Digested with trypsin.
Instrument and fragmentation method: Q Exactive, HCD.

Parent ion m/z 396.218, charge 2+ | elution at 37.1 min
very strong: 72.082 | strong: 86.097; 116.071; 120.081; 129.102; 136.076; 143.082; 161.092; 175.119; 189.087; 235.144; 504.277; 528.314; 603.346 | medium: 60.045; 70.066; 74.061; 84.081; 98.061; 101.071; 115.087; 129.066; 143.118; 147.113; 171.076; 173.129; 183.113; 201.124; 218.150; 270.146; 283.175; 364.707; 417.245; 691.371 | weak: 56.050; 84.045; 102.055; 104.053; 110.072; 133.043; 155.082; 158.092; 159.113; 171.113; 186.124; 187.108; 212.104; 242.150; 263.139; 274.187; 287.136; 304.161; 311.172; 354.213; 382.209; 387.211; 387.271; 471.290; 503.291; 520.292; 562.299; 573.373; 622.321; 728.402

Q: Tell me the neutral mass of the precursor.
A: That works out to 790.421 Da: (m/z − 1.00728) × 2.

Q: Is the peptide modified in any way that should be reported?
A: No, none.

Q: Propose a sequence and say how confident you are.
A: STVSLER
Confidence in the match: 98%

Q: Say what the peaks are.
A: {"175.119": "y1", "304.161": "y2", "417.245": "y3", "504.277": "y4", "603.346": "y5", "189.087": "b2", "158.092": "y1-17", "287.136": "y2-17", "171.076": "b2-18", "270.146": "b3-18", "60.045": "a1", "161.092": "a2", "387.211": "parent-18^2+", "159.113": "internal VS-28", "173.129": "internal TV-28", "183.113": "internal TV-18", "187.108": "internal VS", "201.124": "internal TV", "72.082": "imm(V)", "74.061": "imm(T)", "84.045": "imm(E-18)", "86.097": "imm(L/I)", "102.055": "imm(E)"}

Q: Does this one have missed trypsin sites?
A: No.

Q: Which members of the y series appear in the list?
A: y1, y2, y3, y4 and y5.

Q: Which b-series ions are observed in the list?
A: b2.

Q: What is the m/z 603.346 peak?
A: Peak m/z 603.346 -> y5: the last 5 residues (VSLER), charge 1+.